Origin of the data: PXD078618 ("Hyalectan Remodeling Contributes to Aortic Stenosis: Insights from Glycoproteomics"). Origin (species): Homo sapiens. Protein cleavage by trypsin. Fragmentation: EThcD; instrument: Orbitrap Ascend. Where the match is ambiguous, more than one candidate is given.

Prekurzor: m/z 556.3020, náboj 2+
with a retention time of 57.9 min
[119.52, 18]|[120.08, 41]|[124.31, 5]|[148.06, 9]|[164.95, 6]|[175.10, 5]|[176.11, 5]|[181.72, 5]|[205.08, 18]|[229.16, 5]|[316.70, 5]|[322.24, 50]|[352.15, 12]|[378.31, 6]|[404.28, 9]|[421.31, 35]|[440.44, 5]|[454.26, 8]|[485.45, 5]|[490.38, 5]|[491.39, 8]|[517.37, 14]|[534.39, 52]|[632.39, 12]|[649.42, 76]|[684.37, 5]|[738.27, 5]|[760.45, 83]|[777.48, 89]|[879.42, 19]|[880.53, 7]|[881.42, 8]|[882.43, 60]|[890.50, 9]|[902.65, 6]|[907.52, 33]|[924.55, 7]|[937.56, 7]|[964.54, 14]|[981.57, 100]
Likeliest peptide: [TMTpro]-VIDQFGE
Confidence: 98%
Modifications: a TMTpro tag on the N-terminus
Chemical formula: C44[13C]7H79N9[15N]2O16
Monoisotopic mass: 1110.5882 Da
Intensity explained: 70%
Neutral mass: 1110.589 Da
Residues whose order the peaks leave open: none
Fragment assignments:
  981.57 c6
  777.48 c4
  760.45 b4
  649.42 c3
  534.39 c2
  120.08 Imm-F
  421.31 c1
  907.52 b5
  205.08 y2
  964.54 b6
  517.37 b2
  352.15 y3
  632.39 b3
  890.50 b5-17
  404.28 b1
  148.06 y1
  924.55 c5